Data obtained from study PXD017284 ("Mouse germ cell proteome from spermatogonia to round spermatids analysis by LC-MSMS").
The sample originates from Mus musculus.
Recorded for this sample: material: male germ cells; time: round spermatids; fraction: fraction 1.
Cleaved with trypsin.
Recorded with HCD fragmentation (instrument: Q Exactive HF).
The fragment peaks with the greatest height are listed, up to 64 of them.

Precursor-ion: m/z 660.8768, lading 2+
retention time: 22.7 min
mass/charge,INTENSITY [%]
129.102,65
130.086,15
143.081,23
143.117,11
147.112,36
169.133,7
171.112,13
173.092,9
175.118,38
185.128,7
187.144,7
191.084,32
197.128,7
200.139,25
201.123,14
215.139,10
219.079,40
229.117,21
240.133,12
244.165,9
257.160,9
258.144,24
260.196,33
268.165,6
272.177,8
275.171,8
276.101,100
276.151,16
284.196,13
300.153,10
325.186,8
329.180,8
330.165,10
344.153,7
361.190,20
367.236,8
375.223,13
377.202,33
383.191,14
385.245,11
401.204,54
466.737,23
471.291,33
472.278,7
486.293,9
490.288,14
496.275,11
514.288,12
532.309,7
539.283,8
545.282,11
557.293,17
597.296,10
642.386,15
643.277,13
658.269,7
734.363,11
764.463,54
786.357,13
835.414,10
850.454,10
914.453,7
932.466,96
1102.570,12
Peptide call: VEAKEPPVPVQK 99%
PTMs: none
Theoretical neutral mass: 1319.7449 Da
Mass error: -4.4 ppm
Bond coverage: 6 of 11
Taxon: Mus musculus
Order not shown by the fragments: V1-E2, K4-E5, P6-V8, P9-V10
Marked peaks: {"129.102": "y1-H2O", "130.086": "y1-NH3", "147.112": "y1", "201.123": "a2", "229.117": "b2", "257.160": "y2-H2O", "258.144": "y2-NH3", "275.171": "y2", "300.153": "b3", "325.186": "int PVQ", "329.180": "int EAK", "471.291": "y4", "539.283": "b5-H2O", "557.293": "b5", "734.363": "b7-NH3", "764.463": "y7", "850.454": "b8"}
Further peaks fit a co-eluting peptide: SMGLPTSDEQKK (2+), giving b2 219.079, b3 276.101, y4 532.309, y7 835.414, y8 932.466, y10 1102.570